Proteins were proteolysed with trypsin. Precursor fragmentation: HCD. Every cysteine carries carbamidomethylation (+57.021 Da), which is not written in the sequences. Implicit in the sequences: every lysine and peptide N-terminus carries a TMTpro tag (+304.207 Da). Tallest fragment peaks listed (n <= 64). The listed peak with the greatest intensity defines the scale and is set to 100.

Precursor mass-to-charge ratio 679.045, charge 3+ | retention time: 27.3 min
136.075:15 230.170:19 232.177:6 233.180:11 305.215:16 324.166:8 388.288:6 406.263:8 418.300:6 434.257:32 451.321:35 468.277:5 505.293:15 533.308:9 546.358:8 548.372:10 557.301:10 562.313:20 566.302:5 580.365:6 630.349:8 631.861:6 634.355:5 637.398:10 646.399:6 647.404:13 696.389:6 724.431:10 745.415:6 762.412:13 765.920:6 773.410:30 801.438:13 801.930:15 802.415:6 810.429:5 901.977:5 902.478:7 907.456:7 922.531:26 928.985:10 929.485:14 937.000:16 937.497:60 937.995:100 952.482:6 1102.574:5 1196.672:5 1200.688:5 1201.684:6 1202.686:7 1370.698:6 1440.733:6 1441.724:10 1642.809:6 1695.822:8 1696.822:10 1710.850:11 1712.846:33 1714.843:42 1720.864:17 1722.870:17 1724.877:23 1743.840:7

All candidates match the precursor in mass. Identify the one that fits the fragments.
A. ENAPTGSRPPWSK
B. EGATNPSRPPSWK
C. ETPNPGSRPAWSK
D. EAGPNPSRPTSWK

Select D (EAGPNPSRPTSWK).

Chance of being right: 0.99
Peak identities: 305.215 is cleaved tag, 406.263 is a1, 434.257 is b1, 451.321 is y1, 505.293 is b2, 557.301 is b8++, 562.313 is b3, 631.861 is y8++, 637.398 is y2, 724.431 is y3, 745.415 is a5, 765.920 is y11++, 773.410 is b5, 801.438 is y12++, 922.531 is y5